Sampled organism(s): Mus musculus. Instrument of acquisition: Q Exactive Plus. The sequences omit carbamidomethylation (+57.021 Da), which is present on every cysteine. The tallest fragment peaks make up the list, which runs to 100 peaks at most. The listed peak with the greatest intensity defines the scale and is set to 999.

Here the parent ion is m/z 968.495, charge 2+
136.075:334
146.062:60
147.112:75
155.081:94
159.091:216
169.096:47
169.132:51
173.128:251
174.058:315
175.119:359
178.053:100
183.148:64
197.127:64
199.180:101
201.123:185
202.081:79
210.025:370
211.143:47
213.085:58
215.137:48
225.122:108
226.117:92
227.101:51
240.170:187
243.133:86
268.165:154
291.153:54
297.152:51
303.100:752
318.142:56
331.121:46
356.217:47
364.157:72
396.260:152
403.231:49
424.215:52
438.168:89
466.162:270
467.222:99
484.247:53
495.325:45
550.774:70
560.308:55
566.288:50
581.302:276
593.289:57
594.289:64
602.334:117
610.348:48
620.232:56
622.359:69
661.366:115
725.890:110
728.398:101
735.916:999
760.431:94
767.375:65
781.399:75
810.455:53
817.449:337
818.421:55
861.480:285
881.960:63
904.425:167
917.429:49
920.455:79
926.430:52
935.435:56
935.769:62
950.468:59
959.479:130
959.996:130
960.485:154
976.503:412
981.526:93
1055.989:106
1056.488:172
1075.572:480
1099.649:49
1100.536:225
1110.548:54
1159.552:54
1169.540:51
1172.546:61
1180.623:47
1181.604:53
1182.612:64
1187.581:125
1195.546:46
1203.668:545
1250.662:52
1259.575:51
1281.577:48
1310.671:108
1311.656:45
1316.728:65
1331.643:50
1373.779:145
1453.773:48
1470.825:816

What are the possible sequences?
(ac)-MEYPGIKVDTVTSGIQR
Confidence in the match: 99%

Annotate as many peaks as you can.
136.075 = imm. Y; 146.062 = a1; 155.081 = internal PG; 173.128 = internal TV-CO; 174.058 = b1; 175.119 = y1; 201.123 = internal TV; 268.165 = internal PGI; 303.100 = b2; 318.142 = internal YPG; 396.260 = internal PGIK; 438.168 = a3; 466.162 = b3; 495.325 = internal PGIKV; 560.308 = y5; 602.334 = y11^2+; 610.348 = internal PGIKVD; 620.232 = b5; 661.366 = y6; 735.916 = y14^2+; 760.431 = y7; 817.449 = y15^2+; 861.480 = y8; 881.960 = y16^2+; 959.479 = parent-H2O^2+; 959.996 = parent-H2O^2+ isotope; 960.485 = b8; 976.503 = y9; 1075.572 = y10; 1203.668 = y11; 1373.779 = y13; 1470.825 = y14

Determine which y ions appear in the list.
y1, y5, y6, y7, y8, y9, y10, y11, y13, y14, y15 and y16.

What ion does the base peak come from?
The peak at m/z 735.916 is the ion y14^2+, which here means the last 14 residues (PGIKVDTVTSGIQR), charge 2+.

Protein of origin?
Shugoshin 2A (Sgo2a, Q7TSY8), residues 1 to 17.

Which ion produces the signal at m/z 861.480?
m/z 861.480 represents y8, namely the last 8 residues (TVTSGIQR), charge 1+.